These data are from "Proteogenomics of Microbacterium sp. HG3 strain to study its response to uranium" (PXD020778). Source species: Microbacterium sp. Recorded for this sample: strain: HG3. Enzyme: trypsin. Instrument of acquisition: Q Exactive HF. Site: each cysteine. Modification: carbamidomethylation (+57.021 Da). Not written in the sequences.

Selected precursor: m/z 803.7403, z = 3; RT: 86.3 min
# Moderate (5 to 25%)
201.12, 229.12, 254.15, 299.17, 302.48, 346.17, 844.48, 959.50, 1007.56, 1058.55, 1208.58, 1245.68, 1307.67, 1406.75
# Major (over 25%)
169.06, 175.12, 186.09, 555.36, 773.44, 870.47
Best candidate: GQLDIDITM(+15.99)VVSNHPDLAEAVR (90%)
PTMs: oxidation on M9 | Formula: C102H169N29O36S | Matched intensity: 61% | Bonds covered: 6 of 21 | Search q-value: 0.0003 | Source protein: Formyltetrahydrofolate deformylase (purU, A0ACD4B4R7) | Residues: 114-135 | Residues the ladder does not order: G1-Q2, D4-M9, V11-H14, P15-V21
Assignments:
186.09: b2
870.47: y8
169.06: b2-NH3
175.12: y1
1307.67: y12
1406.75: y13
229.12: LD internal
201.12: LD-CO internal
299.17: b3